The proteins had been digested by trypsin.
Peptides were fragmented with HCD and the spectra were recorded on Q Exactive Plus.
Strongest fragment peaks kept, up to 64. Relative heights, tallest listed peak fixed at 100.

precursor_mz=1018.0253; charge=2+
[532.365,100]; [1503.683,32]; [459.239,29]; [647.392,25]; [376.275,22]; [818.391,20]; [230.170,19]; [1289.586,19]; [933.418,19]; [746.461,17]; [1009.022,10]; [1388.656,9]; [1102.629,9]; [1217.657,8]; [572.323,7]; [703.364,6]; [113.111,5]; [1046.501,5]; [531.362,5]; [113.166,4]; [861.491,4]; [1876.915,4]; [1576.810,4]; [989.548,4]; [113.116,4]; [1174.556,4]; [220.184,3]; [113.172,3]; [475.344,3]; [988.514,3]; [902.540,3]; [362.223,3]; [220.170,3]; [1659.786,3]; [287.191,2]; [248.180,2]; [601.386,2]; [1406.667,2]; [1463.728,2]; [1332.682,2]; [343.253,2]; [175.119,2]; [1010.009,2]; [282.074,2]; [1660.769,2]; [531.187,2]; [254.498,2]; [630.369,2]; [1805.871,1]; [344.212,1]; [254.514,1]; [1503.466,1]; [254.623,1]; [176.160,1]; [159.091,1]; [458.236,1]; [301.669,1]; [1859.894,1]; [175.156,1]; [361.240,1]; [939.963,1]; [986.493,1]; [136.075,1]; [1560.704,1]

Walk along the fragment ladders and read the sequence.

Precursor neutral mass is 2034.036 Da (m/z 1018.0253, charge state 2+).

Stepping through the y ions from the C-terminus, beginning from water plus a proton (19.018):
y1 376.275: +357.257 = K(+229.16)
y2 475.344: +99.069 = V
y3 532.365: +57.021 = G
y4 647.392: +115.027 = a mass that would fit D
y5 746.461: +99.069 = V
y6 861.491: +115.030 = D
y7 989.548: +128.057 = Q
y8 1102.629: +113.081 = L/I
y9 1217.657: +115.028 = D
y10 1332.682: +115.025 = D
y11 1463.728: +131.046 = M
y12 1576.810: +113.082 = L/I
Gap from the last y ion to MH+: 458.23 = possibly D + N, after taking off the terminal +229.16

b-ion series, N-terminus onward, starting at 1.007 (a proton):
b1 287.191: +286.184 = G with the terminal +229.16
b2 344.212: +57.021 = G
b3 459.239: +115.027 = D
b4 572.323: +113.084 = L/I
b5 703.364: +131.041 = M
b6 818.391: +115.027 = D
b7 933.418: +115.027 = D
b8 1046.501: +113.083 = L/I
b9 1174.556: +128.055 = Q
b10 1289.586: +115.030 = D
b11 1388.656: +99.070 = V
b12 1503.683: +115.027 = a mass that would fit D
b13 1560.704: +57.021 = G
b14 1659.786: +99.082 = V
Remainder from the last b ion to MH+ minus water: 357.25 = K(+229.16)

Sequence with mass gaps: [TMT6plex]-GGDLMDDLQDV[115.027 Da]GVK[TMT6plex]. L is written for L/I.

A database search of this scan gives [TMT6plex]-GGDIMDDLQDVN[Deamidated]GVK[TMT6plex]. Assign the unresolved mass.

- N[Deamidated]: calculated 115.027, observed 115.027
Peptide mass: 2034.035 Da (calculated).

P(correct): 99%
Labelled peaks: 376.275 is y1; 475.344 is y2; 532.365 is y3; 647.392 is y4; 746.461 is y5; 861.491 is y6; 989.548 is y7; 1102.629 is y8; 1217.657 is y9; 1332.682 is y10; 1463.728 is y11; 1576.810 is y12; 287.191 is b1; 344.212 is b2; 459.239 is b3; 572.323 is b4; 703.364 is b5; 818.391 is b6; 933.418 is b7; 1046.501 is b8; 1174.556 is b9; 1289.586 is b10; 1388.656 is b11; 1503.683 is b12; 1560.704 is b13; 1659.786 is b14; 630.369 is y4-NH3; 1009.022 is precursor-H2O 2+; 230.170 is tag ion